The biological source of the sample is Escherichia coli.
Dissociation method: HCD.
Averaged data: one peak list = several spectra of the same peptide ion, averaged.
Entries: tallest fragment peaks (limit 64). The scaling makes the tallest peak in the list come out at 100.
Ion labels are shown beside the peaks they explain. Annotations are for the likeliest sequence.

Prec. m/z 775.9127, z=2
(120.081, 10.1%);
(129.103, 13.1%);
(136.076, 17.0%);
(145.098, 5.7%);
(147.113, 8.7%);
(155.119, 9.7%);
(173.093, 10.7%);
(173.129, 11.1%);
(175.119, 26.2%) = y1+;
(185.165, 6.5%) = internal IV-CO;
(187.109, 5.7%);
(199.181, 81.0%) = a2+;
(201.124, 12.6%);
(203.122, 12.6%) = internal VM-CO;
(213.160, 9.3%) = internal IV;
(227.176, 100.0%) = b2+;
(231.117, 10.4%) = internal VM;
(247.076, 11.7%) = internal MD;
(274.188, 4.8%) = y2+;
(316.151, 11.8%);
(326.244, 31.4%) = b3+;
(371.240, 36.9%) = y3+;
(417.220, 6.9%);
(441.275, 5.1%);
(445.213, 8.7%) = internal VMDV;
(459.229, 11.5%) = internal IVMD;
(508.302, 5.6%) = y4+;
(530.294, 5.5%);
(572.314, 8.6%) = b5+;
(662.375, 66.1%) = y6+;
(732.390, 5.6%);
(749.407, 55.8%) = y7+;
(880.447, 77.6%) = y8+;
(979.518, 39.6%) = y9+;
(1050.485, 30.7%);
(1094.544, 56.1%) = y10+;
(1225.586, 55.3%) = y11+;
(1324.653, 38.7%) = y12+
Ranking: {"LIVMDVMSPGHPVR": "99%"}
Chemical formula: C68H115N19O18S2 | Calculated mass: 1549.8109 Da | Explained intensity: 82% | Cleavages seen: 11 of 13